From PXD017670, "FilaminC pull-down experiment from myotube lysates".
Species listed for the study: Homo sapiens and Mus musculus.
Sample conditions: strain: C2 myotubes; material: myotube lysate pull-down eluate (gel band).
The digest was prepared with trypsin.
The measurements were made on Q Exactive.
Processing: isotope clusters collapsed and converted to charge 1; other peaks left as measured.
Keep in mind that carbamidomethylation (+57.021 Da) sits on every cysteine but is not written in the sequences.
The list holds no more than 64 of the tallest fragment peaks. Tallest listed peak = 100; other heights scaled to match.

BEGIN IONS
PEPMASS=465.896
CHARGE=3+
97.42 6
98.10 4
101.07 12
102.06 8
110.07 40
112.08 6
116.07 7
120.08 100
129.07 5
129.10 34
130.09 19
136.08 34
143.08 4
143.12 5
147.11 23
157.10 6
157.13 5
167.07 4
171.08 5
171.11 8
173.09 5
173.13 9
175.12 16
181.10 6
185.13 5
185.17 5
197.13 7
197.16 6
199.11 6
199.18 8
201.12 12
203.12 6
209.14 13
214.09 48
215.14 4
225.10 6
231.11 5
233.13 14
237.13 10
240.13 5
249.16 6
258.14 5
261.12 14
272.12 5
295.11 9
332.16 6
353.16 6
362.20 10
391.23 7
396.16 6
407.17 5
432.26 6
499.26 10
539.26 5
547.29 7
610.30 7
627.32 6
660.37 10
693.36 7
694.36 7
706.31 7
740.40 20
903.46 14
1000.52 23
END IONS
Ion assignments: 147.11 -> y1 +K, 362.20 -> y3 +SQ, 499.26 -> y4 +H, 627.32 -> y5 +Q, 740.40 -> y6 +I, 903.46 -> y7 +Y, 1000.52 -> y8 +P, 295.11 -> b2 +FM[Oxidation], 396.16 -> b3 +T, 129.10 -> y1-H2O, 130.09 -> y1-NH3, 258.14 -> y2-NH3, 173.09 -> y3-NH3++, 610.30 -> y5-NH3, 231.11 -> b2-CH4SO, 332.16 -> b3-CH4SO, 171.11 -> TP-CO internal, 181.10 -> TP-H2O internal, 199.11 -> TP internal, 225.10 -> HS internal, 233.13 -> PY-CO internal, 261.12 -> PY internal, 353.16 -> QHS internal, 101.07 -> immonium Q, 110.07 -> immonium H, 120.08 -> immonium F, 136.08 -> immonium Y
Top candidate: FM[Oxidation]TPYIQHSQK (99%)
Explained intensity: 61%
Bonds covered: 8 of 10
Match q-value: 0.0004
Observed mass: 1394.666 Da
Order not shown by the fragments: F1-M2, S9-Q10